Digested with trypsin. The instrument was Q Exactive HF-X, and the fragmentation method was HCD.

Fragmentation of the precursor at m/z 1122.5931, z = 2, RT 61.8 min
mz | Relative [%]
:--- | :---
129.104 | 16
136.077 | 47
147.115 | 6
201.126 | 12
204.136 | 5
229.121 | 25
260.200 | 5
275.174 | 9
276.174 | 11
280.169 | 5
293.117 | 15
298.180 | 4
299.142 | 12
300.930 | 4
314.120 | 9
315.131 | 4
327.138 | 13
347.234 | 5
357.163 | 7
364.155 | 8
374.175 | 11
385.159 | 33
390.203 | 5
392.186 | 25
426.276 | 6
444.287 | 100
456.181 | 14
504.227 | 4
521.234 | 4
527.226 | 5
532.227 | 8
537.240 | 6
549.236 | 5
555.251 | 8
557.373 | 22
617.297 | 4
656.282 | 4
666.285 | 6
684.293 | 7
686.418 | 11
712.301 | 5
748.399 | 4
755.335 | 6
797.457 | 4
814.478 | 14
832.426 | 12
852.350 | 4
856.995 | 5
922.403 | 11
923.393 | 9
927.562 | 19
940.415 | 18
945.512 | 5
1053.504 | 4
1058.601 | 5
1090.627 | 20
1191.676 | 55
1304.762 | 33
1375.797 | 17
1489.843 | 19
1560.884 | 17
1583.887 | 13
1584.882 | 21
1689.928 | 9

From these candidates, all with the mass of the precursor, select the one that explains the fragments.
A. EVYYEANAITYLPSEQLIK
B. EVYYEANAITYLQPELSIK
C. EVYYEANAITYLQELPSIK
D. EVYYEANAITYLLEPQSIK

C, i.e. EVYYEANAITYLQELPSIK. Series b and y, matched ions: 18 for A, 20 for B, 22 for C and 19 for D.

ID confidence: high
Peak identities: 147.115 (y1+ +K) | 260.200 (y2+ +I) | 347.234 (y3+ +S) | 444.287 (y4+ +P) | 557.373 (y5+ +L) | 686.418 (y6+ +E) | 814.478 (y7+ +Q) | 927.562 (y8+ +L) | 1090.627 (y9+ +Y) | 1191.676 (y10+ +T) | 1304.762 (y11+ +I) | 1375.797 (y12+ +A) | 1489.843 (y13+ +N) | 1560.884 (y14+ +A) | 1689.928 (y15+ +E) | 229.121 (b2+ +EV) | 392.186 (b3+ +Y) | 555.251 (b4+ +Y) | 684.293 (b5+ +E) | 755.335 (b6+ +A) | 940.415 (b8+ +NA) | 1053.504 (b9+ +I) | 129.104 (y1-H2O+) | 426.276 (y4-H2O+) | 797.457 (y7-NH3+) | 374.175 (b3-H2O+) | 537.240 (b4-H2O+) | 666.285 (b5-H2O+) | 852.350 (b7-NH3+) | 922.403 (b8-H2O+) | 923.393 (b8-NH3+) | 201.126 (a2+) | 280.169 (int. LPS-H2O) | 293.117 (int. YE) | 298.180 (int. LPS) | 299.142 (int. YY-CO) | 327.138 (int. YY) | 364.155 (int. YEA) | 456.181 (int. YYE) | 136.077 (imm. Y)